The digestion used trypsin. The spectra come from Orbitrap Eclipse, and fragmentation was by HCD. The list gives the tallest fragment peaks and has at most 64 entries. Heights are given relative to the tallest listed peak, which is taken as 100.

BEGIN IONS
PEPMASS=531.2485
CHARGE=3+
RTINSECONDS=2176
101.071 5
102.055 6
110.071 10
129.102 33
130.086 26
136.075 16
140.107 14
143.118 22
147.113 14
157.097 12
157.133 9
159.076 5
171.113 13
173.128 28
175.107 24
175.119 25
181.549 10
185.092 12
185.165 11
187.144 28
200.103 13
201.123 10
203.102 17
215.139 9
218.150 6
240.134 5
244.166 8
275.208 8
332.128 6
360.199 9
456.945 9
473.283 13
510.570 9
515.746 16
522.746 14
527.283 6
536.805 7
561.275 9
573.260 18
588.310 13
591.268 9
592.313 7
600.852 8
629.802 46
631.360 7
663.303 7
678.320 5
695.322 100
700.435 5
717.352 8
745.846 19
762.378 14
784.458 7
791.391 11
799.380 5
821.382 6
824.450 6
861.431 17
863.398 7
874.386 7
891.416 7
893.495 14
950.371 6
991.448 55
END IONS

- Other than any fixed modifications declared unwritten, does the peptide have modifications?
  Yes, carbamidomethylation on C13.

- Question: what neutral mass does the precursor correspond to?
  1590.724 Da; that is (m/z − 1.00728) times 3.

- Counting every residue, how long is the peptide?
  Peptide length = 14 residues.

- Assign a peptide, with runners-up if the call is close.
  TTMLDRGPEGQAC(cam)R (prob. 99%)

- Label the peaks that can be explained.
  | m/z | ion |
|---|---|
| 695.32 | y12++ |
| 629.80 | y11++ |
| 175.12 | y1 |
| 175.11 | a2 |
| 745.85 | y13++ |
| 573.26 | y10++ |
| 203.10 | b2 |
| 515.75 | y9++ |
| 185.09 | b2-H2O |
| 591.27 | y5 |
| 874.39 | y8 |
| 102.06 | immonium E |
| 101.07 | immonium Q |

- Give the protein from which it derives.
  Unconventional myosin-XVIIIa (MYO18A, Q92614, Homo sapiens), residues 238 to 251.